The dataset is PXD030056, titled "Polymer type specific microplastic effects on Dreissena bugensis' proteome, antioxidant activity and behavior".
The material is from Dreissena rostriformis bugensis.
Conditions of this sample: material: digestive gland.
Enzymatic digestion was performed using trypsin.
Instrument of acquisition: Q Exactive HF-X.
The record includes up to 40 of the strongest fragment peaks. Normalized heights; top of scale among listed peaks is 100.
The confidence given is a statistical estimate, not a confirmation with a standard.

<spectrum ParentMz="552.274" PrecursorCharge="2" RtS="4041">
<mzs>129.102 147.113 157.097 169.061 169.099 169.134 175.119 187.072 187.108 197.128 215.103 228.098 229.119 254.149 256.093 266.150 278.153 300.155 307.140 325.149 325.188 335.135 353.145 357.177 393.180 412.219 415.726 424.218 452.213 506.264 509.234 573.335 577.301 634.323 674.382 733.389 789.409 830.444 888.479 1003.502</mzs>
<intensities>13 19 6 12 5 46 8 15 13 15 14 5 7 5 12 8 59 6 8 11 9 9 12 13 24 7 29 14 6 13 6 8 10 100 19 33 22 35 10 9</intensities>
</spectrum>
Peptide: EGSPVGAIDMK
Reliability: 0.99
Modified residues: none
Share of listed intensity explained: 75%
Bond coverage: 9 of 10
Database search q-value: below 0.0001
Order not shown by the fragments: E1-G2
Labelled peaks: 129.102 -> y1-18, 147.113 -> y1, 157.097 -> int. VG, 169.061 -> b2-18, 169.134 -> int. PV-28, 187.072 -> b2, 197.128 -> int. PV, 229.119 -> int. ID, 254.149 -> int. PVG, 256.093 -> b3-18, 278.153 -> y2, 300.155 -> int. AID, 325.188 -> int. PVGA, 353.145 -> b4-18, 357.177 -> int. GAID, 393.180 -> y3, 415.726 -> y8^2, 452.213 -> b5-18, 506.264 -> y4, 509.234 -> b6-18, 577.301 -> y5, 634.323 -> y6, 733.389 -> y7, 830.444 -> y8